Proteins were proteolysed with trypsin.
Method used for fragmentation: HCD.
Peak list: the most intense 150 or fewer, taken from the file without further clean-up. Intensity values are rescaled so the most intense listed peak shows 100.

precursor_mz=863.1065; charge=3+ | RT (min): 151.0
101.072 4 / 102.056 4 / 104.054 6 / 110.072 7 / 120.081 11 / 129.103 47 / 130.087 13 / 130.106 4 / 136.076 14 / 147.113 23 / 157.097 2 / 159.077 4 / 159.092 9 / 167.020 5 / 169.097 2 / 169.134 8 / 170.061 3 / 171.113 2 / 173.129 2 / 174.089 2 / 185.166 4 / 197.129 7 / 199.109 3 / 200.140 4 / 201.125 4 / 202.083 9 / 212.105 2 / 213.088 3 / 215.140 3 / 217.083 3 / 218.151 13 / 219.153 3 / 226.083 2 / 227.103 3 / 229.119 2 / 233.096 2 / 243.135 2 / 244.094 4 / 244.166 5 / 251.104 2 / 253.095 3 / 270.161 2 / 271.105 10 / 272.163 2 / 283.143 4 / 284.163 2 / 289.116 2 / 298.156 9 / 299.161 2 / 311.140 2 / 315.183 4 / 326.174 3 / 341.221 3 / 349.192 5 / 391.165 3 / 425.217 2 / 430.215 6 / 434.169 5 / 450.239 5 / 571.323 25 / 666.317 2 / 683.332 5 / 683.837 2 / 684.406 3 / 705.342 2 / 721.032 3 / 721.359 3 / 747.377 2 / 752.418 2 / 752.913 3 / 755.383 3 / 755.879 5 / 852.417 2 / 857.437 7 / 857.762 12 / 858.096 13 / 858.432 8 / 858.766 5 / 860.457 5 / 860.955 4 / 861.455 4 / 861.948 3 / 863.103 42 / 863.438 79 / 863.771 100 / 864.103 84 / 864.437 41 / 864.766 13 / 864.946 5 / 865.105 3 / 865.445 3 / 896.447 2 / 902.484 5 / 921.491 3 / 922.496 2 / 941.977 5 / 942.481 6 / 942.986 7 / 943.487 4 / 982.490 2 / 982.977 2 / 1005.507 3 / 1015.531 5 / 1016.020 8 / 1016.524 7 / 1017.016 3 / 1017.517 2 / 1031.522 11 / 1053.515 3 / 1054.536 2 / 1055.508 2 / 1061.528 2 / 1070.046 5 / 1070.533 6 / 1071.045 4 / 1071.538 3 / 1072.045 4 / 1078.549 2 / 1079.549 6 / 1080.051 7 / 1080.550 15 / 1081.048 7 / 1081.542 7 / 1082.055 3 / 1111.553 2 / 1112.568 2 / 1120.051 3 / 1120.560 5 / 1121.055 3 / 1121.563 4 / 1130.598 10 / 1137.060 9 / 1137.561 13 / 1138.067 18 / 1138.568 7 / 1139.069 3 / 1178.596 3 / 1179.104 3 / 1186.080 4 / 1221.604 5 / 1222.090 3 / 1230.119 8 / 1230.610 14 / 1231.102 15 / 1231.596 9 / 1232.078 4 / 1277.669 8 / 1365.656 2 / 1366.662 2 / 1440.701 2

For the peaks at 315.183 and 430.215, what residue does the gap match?
The gap comes to 115.032. The residue that fits is aspartate (D), residue mass 115.027.

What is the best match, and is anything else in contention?
KWDQFYSEVLGRPTTLSETMAK
Estimated confidence: 0.99
Competing matches: n/a

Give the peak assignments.
863.771: parent+++ 2nd isotope, 864.103: parent+++ 3rd isotope, 863.438: parent+++ isotope, 129.103: y1-H2O, 863.103: parent+++, 147.113: y1, 1138.067: y20++ 2nd isotope, 1080.550: y19++ 2nd isotope, 1231.102: y21++ 2nd isotope, 136.076: imm(Y), 1230.610: y21++ isotope, 130.087: y1-NH3, 1137.561: y20++ isotope, 218.151: y2, 120.081: imm(F), 159.092: imm(W), 1231.596: y21++ 3rd isotope, 298.156: b2-NH3, 1137.060: y20++, 1230.119: y21++, 1138.568: y20++ 3rd isotope, 942.986: y17++ 2nd isotope, 857.437: parent-NH3+++, 1081.048: y19++ 3rd isotope, 1080.051: y19++ isotope, 942.481: y17++ isotope, 1079.549: y19++, 104.054: imm(M), 430.215: b3, 1070.533: y19-H2O++, 860.457: y16++, 1120.560: b19++ isotope, 1015.531: y18++, 450.239: y4, 349.192: y3, 941.977: y17++, 755.879: b12++ isotope, 1221.604: y21-NH3++, 102.056: imm(E), 943.487: y17++ 3rd isotope, 860.955: y16++ isotope, 201.125: y2-NH3, 130.106: y1-H2O isotope, 861.455: y16++ 2nd isotope, 101.072: imm(Q), 1121.563: b19++ 3rd isotope, 200.140: y2-H2O, 315.183: b2, 752.913: y14++ isotope, 755.383: b12++, 1120.051: b19++, 219.153: y2 isotope, 391.165: internal DQF, 1121.055: b19++ 2nd isotope, 1078.549: y10, 1111.553: b19-NH3++, 705.342: b5, 752.418: y14++, 896.447: b15-NH3++, 666.317: y6, 299.161: b2-NH3 isotope, 1061.528: y10-NH3

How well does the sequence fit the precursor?
The theoretical value, m/z 863.1002, yields a relative error of +7.3 ppm.

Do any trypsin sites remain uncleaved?
1, namely after K1.